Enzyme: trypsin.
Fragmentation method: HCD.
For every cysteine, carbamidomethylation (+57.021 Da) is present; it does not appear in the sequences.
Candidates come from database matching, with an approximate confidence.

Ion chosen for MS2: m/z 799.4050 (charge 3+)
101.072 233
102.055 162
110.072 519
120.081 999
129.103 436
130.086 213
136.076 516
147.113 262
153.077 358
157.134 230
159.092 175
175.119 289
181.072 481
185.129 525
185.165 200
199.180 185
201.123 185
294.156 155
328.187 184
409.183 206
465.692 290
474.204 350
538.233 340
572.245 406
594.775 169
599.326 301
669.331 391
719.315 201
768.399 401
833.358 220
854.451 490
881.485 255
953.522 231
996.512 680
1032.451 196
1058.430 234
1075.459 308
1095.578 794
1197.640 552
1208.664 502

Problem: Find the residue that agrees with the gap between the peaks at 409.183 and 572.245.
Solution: The gap is 163.062, which matches tyrosine (Y), residue mass 163.063.

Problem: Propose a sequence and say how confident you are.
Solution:
1) [Carbamyl]-HIDYFNNQIIVDLVEQQHK: confident, 99%

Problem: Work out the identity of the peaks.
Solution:
y1	147.113
y5	669.331
y6	768.399
y7	881.485
y8	996.512
y9	1095.578
y10	1208.664
b1	181.072
b2	294.156
b3	409.183
b4	572.245
b5	719.315
b6	833.358
b7++	474.204
b8	1075.459
b8++	538.233
b9++	594.775
y1-H2O	129.103
y1-NH3	130.086
b7-NH3++	465.692
b8-NH3	1058.430
a1	153.077
internal IVD	328.187
immonium Q	101.072
immonium E	102.055
immonium H	110.072
immonium F	120.081
immonium Y	136.076